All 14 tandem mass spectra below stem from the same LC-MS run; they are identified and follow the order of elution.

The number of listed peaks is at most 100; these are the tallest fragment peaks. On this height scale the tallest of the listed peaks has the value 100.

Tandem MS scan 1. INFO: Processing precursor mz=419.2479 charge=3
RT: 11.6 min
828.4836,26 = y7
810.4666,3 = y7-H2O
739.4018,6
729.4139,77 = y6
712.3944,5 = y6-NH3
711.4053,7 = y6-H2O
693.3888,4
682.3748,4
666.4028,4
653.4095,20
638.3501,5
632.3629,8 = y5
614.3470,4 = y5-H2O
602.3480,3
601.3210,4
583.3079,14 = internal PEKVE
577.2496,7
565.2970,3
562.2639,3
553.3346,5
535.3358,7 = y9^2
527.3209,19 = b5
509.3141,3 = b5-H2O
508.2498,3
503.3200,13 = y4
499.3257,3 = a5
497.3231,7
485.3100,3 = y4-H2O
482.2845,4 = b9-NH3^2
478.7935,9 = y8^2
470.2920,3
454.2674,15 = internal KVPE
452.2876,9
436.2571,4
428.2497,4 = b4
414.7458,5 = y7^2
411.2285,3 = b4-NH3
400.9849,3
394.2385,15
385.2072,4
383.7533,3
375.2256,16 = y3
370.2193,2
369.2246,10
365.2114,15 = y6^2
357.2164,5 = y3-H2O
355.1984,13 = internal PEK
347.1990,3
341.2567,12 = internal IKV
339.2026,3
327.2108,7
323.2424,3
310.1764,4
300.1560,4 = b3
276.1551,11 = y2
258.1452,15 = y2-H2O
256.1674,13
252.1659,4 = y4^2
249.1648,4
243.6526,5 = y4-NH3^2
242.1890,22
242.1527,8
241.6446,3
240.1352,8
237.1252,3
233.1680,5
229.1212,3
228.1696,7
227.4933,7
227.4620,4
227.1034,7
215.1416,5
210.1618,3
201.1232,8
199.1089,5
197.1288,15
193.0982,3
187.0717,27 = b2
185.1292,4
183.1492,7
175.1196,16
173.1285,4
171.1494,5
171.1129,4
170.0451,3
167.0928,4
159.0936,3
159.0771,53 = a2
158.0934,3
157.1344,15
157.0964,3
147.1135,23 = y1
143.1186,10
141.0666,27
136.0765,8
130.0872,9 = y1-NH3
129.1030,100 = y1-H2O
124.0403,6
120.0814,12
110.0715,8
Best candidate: GEIKVPEKVEK
Match probability: 0.99
PTMs: none
Explained intensity: 56%
Neutral mass: 1254.722 Da

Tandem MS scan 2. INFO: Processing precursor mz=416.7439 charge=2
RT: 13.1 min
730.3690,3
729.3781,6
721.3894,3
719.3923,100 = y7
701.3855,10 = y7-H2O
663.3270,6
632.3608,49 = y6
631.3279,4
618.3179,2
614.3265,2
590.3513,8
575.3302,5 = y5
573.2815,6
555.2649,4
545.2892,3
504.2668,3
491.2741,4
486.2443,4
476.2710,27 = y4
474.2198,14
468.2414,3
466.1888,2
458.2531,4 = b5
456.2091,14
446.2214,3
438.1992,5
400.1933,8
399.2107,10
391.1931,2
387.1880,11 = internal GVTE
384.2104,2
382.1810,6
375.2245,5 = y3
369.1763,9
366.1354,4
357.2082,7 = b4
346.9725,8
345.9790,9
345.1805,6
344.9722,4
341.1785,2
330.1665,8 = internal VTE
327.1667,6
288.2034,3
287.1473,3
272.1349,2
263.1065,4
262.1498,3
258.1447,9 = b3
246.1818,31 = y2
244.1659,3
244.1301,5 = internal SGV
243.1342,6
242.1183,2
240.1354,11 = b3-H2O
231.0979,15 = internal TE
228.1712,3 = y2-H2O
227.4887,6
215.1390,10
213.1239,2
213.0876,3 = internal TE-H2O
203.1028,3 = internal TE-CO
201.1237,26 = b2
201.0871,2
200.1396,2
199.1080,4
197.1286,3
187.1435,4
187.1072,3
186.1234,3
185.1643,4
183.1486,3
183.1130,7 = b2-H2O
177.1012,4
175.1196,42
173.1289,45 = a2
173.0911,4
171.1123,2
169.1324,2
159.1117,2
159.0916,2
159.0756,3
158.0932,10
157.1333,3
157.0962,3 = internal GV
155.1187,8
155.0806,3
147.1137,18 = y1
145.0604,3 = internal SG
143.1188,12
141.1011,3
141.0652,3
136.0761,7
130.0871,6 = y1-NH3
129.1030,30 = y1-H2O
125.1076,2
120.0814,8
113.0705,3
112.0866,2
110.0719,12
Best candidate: LSGVTEVK
Match probability: 0.99
PTMs: none
Explained intensity: 53%
Neutral mass: 831.473 Da

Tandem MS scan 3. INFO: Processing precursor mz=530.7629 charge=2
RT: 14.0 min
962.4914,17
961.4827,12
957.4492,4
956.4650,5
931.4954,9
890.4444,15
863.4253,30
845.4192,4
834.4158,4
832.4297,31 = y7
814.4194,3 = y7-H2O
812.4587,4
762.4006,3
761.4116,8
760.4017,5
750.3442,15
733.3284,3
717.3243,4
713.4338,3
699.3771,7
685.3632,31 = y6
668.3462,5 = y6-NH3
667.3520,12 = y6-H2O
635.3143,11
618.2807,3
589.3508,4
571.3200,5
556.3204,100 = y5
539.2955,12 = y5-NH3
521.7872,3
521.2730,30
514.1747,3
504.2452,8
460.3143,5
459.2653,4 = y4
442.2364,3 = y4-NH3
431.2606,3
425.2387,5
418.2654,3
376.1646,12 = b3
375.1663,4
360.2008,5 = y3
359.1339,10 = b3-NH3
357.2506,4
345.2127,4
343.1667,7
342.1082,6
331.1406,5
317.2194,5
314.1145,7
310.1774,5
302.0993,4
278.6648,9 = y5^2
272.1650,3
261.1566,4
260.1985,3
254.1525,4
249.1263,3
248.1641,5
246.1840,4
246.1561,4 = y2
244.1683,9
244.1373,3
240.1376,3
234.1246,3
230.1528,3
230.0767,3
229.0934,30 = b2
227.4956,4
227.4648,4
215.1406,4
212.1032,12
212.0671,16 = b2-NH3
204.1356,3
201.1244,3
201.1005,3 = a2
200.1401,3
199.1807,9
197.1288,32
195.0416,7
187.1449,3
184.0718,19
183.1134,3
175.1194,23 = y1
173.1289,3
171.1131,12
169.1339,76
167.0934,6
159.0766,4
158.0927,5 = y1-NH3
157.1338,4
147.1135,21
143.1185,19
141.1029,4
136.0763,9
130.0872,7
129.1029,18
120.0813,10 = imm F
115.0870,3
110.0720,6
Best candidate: NNFEPVNAR
Match probability: 0.99
PTMs: none
Explained intensity: 34%
Neutral mass: 1059.511 Da

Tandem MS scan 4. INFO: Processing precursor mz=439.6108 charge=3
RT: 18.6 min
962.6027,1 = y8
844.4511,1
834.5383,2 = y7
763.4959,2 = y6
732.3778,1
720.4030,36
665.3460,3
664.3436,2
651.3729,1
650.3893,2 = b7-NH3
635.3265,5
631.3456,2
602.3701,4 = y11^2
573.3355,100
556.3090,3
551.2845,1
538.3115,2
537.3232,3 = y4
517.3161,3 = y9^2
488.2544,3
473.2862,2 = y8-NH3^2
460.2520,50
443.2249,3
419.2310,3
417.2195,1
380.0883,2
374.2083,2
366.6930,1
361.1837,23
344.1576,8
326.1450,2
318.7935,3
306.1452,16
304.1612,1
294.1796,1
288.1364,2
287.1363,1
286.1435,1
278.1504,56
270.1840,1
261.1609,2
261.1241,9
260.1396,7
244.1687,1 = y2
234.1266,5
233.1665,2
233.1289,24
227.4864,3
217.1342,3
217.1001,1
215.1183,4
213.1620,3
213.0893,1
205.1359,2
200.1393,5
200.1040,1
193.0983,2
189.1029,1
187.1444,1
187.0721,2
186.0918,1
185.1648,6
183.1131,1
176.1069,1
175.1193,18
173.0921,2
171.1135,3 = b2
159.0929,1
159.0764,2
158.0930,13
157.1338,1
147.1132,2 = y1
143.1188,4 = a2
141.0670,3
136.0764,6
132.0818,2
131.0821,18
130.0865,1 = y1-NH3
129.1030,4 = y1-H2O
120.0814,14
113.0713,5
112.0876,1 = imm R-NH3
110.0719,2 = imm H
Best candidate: LGLAQALLHRPK
Match probability: 0.90
PTMs: none
Explained intensity: 7%
Neutral mass: 1315.811 Da

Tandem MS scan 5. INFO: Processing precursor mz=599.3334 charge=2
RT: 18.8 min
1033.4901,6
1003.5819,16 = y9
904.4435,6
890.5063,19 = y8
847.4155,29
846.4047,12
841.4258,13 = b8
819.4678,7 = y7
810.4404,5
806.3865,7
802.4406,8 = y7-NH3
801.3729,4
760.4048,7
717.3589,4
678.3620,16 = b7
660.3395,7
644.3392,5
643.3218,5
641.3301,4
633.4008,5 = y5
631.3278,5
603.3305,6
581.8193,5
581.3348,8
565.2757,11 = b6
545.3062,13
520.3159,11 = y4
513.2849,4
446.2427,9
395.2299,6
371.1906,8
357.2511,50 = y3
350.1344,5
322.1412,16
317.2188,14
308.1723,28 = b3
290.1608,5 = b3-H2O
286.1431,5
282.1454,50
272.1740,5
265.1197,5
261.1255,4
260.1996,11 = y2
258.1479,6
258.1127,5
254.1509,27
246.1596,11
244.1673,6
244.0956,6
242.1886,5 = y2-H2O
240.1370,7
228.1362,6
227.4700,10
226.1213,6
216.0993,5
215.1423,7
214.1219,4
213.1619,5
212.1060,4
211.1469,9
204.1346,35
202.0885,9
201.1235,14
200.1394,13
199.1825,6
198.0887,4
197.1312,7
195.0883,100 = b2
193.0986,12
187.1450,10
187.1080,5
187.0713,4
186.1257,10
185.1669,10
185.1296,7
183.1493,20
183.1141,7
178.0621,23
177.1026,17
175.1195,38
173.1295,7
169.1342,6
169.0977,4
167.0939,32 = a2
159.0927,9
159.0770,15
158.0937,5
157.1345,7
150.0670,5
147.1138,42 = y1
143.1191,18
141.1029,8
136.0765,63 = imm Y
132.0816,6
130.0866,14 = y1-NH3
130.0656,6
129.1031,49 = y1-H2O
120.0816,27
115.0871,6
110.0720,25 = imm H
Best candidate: GHLAADIYPLK
Match probability: 0.99
PTMs: none
Explained intensity: 41%
Neutral mass: 1196.652 Da

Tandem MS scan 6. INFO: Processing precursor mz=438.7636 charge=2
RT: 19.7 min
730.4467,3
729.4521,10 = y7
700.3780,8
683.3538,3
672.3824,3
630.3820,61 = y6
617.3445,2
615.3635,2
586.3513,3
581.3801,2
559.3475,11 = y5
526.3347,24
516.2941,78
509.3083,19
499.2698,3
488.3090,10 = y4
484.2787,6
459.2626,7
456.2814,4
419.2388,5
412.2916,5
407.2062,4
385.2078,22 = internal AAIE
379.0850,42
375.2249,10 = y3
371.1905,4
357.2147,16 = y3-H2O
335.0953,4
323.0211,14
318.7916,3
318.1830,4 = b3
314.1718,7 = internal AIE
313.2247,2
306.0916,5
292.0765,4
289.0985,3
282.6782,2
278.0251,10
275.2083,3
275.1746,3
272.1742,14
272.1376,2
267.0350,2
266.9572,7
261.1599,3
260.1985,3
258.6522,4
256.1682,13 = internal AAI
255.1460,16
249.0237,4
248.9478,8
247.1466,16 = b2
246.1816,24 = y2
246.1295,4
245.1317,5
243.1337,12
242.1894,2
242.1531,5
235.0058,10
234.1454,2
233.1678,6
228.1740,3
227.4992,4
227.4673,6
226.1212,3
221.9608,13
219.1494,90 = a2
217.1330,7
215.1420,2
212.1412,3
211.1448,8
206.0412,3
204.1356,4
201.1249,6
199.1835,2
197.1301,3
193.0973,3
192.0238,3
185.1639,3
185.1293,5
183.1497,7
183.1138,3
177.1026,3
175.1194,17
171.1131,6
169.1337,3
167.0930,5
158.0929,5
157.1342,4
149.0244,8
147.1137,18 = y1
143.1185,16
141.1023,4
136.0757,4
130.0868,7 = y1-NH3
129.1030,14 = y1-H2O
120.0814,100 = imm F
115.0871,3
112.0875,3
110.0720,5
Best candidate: FVAAIEVK
Match probability: 0.99
PTMs: none
Explained intensity: 43%
Neutral mass: 875.513 Da

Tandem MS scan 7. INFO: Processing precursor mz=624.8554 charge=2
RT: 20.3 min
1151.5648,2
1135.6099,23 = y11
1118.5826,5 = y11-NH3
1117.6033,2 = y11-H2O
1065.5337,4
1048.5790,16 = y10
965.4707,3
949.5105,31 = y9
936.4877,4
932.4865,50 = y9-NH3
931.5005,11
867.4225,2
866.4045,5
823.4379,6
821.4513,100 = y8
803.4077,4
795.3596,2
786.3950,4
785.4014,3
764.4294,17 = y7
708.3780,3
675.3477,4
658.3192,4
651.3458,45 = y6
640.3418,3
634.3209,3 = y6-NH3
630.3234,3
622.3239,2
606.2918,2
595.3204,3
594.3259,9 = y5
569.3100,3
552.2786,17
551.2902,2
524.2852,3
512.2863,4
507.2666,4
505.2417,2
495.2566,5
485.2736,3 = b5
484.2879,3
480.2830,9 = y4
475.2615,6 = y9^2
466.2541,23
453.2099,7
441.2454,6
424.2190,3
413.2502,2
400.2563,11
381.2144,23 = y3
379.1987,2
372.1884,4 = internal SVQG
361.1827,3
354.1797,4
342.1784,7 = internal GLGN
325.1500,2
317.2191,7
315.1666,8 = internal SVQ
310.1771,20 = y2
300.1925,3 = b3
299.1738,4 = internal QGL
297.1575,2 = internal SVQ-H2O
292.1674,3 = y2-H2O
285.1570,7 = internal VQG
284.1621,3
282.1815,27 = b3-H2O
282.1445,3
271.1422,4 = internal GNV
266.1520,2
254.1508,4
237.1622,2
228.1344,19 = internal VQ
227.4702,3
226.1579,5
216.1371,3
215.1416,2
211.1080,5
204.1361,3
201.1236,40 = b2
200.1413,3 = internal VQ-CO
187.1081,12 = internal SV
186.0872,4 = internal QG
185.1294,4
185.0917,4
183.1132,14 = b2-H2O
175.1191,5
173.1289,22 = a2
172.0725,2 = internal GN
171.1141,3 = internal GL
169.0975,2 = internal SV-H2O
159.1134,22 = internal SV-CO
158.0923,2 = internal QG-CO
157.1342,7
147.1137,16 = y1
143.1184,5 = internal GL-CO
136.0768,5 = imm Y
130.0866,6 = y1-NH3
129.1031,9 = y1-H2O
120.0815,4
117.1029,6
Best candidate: ISVQGLGNVAYK
Match probability: 0.99
PTMs: none
Explained intensity: 71%
Neutral mass: 1247.696 Da

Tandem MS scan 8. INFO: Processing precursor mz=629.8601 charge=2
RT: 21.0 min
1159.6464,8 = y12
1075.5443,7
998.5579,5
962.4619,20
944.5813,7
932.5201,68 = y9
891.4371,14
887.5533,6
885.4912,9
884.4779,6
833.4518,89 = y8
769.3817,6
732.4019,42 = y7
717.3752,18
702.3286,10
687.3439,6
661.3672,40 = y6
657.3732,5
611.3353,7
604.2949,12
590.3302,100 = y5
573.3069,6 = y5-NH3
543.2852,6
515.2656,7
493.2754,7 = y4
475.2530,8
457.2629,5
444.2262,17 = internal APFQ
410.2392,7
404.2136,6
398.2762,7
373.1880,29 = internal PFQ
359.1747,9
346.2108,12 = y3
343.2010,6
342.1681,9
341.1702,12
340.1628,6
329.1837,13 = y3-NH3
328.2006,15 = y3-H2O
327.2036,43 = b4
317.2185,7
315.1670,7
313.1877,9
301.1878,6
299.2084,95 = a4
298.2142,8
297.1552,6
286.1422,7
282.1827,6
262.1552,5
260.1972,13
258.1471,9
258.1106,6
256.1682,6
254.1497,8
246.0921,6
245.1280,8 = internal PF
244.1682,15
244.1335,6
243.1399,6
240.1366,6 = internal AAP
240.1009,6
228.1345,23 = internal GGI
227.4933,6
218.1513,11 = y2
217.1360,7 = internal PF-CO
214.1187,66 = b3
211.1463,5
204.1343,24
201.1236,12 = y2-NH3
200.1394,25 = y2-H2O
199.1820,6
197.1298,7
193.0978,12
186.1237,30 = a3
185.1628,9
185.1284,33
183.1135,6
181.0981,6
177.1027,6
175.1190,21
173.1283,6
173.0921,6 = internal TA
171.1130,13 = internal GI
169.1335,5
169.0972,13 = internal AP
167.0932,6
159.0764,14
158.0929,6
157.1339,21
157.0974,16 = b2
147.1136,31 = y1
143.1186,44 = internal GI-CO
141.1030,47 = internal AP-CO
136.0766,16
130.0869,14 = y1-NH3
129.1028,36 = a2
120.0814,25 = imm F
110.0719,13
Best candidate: VGGIVTAAPFQAK
Match probability: 0.99
PTMs: none
Explained intensity: 63%
Neutral mass: 1257.706 Da

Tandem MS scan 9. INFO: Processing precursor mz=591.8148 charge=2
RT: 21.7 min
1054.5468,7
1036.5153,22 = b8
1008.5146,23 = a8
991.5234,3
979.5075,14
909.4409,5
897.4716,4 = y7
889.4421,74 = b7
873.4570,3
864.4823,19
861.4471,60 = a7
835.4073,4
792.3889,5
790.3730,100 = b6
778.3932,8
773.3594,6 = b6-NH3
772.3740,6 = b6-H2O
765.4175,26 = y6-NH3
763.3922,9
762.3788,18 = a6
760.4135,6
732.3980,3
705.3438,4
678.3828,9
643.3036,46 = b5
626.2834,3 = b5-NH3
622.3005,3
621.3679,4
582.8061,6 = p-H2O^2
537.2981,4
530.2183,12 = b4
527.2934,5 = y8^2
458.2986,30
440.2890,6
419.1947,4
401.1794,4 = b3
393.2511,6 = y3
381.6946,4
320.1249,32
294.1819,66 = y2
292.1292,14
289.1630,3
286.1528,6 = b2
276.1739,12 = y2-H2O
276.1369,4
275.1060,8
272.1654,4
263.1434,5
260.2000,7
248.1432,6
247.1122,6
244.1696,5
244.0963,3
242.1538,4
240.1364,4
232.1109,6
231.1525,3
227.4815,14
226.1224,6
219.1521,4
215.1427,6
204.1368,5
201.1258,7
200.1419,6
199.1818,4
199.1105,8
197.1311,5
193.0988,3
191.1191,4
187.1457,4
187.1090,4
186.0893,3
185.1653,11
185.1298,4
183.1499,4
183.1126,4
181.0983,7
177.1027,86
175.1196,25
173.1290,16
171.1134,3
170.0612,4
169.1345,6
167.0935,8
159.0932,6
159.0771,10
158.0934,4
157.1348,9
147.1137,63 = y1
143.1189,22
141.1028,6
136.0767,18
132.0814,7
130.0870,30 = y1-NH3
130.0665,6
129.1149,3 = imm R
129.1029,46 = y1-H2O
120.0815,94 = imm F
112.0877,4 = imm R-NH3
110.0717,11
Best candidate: ERDELFVFK
Match probability: 0.99
PTMs: none
Explained intensity: 54%
Neutral mass: 1181.615 Da

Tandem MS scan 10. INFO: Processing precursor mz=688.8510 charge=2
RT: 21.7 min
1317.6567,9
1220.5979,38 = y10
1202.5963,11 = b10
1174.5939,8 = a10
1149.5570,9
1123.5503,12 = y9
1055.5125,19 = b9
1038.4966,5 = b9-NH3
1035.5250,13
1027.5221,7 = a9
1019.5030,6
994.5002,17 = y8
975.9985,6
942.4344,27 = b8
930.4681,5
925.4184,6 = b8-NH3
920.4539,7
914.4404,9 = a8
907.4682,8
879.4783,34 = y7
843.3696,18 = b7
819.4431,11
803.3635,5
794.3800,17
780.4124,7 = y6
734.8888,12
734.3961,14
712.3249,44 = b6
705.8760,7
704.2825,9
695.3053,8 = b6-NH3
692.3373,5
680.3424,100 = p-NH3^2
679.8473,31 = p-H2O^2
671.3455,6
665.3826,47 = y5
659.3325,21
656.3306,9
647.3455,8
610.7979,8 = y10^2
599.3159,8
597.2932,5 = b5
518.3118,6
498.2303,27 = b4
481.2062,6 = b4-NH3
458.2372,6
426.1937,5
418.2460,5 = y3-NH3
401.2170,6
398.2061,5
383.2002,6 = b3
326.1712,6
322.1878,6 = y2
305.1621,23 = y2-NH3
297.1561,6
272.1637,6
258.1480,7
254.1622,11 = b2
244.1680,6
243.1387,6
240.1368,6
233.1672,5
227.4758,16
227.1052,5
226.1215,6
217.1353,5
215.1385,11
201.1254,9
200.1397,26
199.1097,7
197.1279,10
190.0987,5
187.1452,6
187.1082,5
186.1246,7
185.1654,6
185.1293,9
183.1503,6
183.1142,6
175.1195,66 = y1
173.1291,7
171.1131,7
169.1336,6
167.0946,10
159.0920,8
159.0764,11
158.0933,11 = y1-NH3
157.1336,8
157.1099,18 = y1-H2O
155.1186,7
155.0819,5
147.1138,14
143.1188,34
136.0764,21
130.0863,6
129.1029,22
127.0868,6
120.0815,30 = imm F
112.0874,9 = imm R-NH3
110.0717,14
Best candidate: RPEDVDMVIFR
Match probability: 0.99
PTMs: none
Explained intensity: 53%
Neutral mass: 1375.687 Da

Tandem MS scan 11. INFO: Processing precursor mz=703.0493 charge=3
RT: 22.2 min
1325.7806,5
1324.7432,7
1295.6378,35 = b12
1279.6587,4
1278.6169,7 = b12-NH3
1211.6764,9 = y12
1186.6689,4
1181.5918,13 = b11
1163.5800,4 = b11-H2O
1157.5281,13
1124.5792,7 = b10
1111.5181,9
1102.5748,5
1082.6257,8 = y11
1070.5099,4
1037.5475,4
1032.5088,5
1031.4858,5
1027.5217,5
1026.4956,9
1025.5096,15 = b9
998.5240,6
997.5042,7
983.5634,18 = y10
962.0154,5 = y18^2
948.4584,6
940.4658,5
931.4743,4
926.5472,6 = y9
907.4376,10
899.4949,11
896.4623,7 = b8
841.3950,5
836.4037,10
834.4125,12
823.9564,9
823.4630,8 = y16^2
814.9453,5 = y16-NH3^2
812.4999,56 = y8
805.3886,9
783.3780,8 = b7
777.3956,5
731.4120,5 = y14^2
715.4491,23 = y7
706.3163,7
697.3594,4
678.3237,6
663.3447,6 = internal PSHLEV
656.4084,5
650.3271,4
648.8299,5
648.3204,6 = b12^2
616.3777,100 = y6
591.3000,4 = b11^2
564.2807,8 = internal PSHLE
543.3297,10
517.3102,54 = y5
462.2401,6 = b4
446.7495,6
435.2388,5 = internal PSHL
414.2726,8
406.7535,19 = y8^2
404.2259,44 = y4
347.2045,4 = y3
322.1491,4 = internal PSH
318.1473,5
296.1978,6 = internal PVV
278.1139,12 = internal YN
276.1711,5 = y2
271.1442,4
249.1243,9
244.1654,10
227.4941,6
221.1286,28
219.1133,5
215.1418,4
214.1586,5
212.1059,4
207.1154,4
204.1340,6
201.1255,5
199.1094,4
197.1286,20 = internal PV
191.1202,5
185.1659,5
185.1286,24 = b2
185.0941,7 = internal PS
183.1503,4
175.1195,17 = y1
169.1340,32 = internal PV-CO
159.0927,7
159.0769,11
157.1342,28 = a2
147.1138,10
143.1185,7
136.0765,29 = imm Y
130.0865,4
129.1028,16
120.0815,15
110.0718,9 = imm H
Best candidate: LAYNPSHLEVGNPVVLGATR
Match probability: 0.99
PTMs: none
Explained intensity: 62%
Neutral mass: 2106.126 Da

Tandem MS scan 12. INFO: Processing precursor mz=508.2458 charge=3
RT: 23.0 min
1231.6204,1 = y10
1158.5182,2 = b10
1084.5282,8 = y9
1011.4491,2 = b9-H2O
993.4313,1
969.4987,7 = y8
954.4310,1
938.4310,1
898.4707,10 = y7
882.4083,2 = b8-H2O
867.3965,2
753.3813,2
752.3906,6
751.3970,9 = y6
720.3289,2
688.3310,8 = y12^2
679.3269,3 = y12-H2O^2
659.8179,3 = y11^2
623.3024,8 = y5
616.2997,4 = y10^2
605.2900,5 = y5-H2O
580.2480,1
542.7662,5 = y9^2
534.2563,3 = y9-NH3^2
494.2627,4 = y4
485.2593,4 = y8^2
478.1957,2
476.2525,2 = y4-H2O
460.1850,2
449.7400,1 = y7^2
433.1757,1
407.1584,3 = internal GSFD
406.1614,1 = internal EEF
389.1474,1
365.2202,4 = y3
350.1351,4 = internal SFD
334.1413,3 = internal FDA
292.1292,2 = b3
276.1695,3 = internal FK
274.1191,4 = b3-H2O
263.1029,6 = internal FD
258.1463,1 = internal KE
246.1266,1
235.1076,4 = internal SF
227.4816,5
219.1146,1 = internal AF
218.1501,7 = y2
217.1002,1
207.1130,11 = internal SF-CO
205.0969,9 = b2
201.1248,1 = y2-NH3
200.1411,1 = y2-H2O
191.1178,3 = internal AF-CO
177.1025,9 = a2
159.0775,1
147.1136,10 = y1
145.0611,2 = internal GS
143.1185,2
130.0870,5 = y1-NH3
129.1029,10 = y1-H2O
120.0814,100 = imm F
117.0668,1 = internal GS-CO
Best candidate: FGSFDAFKEEFAK
Match probability: 0.99
PTMs: none
Explained intensity: 90%
Neutral mass: 1521.716 Da

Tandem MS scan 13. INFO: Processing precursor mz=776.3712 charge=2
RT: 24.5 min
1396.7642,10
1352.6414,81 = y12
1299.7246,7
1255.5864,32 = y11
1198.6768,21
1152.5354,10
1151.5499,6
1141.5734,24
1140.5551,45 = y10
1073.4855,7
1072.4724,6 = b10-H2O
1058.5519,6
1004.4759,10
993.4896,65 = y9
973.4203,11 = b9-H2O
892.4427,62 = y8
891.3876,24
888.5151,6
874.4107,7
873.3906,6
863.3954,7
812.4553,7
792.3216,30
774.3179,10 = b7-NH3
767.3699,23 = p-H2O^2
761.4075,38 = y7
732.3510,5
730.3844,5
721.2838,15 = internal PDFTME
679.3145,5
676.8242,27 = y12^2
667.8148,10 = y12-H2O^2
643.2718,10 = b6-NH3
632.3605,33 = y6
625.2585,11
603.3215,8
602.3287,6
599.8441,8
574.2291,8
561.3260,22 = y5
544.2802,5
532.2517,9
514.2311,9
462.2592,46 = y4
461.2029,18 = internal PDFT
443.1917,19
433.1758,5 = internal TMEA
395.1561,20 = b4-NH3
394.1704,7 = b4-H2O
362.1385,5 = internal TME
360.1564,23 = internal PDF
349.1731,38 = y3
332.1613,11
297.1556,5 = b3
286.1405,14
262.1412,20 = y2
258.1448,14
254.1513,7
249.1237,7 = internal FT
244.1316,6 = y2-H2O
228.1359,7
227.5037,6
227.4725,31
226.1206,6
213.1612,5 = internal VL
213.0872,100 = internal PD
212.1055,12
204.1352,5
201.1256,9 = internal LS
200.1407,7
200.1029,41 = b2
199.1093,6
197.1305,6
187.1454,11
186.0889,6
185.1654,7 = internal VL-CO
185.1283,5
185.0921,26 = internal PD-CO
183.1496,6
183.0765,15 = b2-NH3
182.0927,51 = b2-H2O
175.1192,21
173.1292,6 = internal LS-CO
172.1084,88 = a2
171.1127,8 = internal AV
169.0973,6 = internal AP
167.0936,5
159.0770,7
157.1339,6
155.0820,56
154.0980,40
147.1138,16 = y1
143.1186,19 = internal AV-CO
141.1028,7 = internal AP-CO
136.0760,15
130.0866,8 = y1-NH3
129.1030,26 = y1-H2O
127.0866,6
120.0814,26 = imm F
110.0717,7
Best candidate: QAPDFTMEAVLSDK
Match probability: 0.99
PTMs: none
Explained intensity: 65%
Neutral mass: 1550.728 Da

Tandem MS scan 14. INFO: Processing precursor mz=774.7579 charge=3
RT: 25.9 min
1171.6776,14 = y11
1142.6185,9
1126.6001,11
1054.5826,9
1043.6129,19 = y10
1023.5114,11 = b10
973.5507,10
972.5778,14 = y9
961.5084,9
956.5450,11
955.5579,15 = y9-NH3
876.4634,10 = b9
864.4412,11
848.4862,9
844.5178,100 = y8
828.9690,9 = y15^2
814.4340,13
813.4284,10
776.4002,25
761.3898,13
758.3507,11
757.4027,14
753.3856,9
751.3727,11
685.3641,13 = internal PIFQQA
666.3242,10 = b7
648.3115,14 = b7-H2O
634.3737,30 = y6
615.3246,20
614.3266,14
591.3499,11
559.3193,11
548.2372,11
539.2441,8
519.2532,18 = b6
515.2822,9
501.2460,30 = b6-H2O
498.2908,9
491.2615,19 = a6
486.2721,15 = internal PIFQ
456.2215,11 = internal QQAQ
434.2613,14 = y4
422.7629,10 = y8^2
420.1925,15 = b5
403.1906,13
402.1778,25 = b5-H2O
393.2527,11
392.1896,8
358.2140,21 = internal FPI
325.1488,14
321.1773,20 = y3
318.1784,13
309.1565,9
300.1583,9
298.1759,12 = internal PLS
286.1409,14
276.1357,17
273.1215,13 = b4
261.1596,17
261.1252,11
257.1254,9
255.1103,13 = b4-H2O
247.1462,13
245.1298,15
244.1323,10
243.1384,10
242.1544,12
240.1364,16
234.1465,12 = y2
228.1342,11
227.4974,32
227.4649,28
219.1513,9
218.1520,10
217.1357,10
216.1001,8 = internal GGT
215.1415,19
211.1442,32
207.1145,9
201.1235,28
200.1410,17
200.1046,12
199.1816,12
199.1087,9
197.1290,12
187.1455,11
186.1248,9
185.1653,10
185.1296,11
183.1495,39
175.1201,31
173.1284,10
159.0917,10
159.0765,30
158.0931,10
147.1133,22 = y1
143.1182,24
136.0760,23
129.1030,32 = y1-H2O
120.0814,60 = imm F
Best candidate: GGGTFVFPIFQQAQPLSLLSSK
Match probability: 0.99
PTMs: none
Explained intensity: 40%
Neutral mass: 2321.252 Da

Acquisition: For digestion, trypsin was used. How were the spectra acquired? On Q Exactive HF, using HCD.